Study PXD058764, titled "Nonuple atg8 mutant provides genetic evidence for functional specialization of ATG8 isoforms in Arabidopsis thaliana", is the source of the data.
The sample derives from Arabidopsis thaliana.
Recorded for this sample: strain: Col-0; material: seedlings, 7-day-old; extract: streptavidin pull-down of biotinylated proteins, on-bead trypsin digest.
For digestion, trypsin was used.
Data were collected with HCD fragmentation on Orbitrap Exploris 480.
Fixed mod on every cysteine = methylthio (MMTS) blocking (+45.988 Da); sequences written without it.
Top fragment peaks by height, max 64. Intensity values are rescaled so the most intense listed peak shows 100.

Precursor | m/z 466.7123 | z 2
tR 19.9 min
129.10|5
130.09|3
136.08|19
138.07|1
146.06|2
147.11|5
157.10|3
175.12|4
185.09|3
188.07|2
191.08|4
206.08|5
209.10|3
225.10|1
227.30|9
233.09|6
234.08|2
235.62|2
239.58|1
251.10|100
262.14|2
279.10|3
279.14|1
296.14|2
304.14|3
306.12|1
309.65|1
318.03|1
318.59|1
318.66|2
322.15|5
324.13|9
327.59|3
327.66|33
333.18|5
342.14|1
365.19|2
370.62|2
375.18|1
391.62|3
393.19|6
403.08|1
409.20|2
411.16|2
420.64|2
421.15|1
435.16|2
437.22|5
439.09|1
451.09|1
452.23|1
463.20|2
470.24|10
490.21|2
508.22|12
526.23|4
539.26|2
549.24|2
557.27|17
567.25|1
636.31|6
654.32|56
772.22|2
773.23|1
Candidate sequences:
1. DYPSHADK 90%
PTMs: none
Formula: C40H57N11O15
Precursor error: +6.9 ppm
Bonds covered: 7 of 7
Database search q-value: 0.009
Measured neutral mass: 931.410 Da
Residues whose order the peaks leave open: none
Interpreted peaks:
129.10|5 [y1-H2O]
130.09|3 [y1-NH3]
136.08|19 [immonium Y]
138.07|1 [none]
146.06|2 [none]
147.11|5 [y1]
157.10|3 [internal PS-CO]
175.12|4 [none]
185.09|3 [internal PS]
188.07|2 [none]
191.08|4 [none]
206.08|5 [none]
209.10|3 [internal HA]
225.10|1 [internal SH]
227.30|9 [none]
233.09|6 [none]
234.08|2 [none]
235.62|2 [y4++]
239.58|1 [none]
251.10|100 [a2]
262.14|2 [y2]
279.10|3 [b2]
279.14|1 [y5++]
296.14|2 [internal SHA]
304.14|3 [internal PSH-H2O]
306.12|1 [none]
309.65|1 [none]
318.03|1 [none]
318.59|1 [none]
318.66|2 [y6-H2O++]
322.15|5 [internal PSH]
324.13|9 [internal HAD]
327.59|3 [none]
327.66|33 [y6++]
333.18|5 [y3]
342.14|1 [none]
365.19|2 [none]
370.62|2 [none]
375.18|1 [none]
391.62|3 [none]
393.19|6 [internal PSHA]
403.08|1 [none]
409.20|2 [y7++]
411.16|2 [internal SHAD]
420.64|2 [none]
421.15|1 [none]
435.16|2 [none]
437.22|5 [none]
439.09|1 [none]
451.09|1 [none]
452.23|1 [y4-H2O]
463.20|2 [none]
470.24|10 [y4]
490.21|2 [none]
508.22|12 [internal PSHAD]
526.23|4 [none]
539.26|2 [y5-H2O]
549.24|2 [none]
557.27|17 [y5]
567.25|1 [none]
636.31|6 [y6-H2O]
654.32|56 [y6]
772.22|2 [none]
773.23|1 [none]